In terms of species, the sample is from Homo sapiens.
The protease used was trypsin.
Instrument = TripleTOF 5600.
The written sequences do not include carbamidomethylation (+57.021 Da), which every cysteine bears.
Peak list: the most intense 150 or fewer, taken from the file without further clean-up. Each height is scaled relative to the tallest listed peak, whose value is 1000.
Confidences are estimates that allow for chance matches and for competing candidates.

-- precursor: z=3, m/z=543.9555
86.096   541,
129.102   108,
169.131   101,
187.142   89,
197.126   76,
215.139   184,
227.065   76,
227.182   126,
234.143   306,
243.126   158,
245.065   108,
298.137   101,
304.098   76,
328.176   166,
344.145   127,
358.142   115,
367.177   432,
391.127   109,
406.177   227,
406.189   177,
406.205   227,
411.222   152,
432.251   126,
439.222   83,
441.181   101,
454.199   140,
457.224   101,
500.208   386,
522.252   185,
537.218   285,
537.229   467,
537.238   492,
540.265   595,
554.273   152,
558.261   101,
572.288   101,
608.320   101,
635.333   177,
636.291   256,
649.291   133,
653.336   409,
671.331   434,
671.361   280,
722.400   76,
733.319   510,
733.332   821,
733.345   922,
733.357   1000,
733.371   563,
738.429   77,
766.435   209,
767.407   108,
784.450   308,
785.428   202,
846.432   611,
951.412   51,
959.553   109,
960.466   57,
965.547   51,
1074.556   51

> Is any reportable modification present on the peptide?
Nope.

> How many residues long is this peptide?
Residues: 15.

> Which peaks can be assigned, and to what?
234.14 is y2 +SK; 406.19 is y4 +GD; 537.24 is y5 +M; 636.29 is y6 +V; 733.36 is y7 +P; 367.18 is y7++; 846.43 is y8 +L; 344.15 is b3 +EDV; 457.22 is b4 +L; 671.36 is b6 +TL; 784.45 is b7 +L; 129.10 is y1-H2O; 227.07 is b2-H2O; 439.22 is b4-H2O; 540.27 is b5-H2O; 653.34 is b6-H2O; 766.44 is b7-H2O; 391.13 is int(MGDS); 86.10 is Imm-L/I

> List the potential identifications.
EDVLTLLLPVMGDSK, probability 0.99

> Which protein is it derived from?
26S proteasome non-ATPase regulatory subunit 2 (PSMD2, Q13200), residues 495 to 509.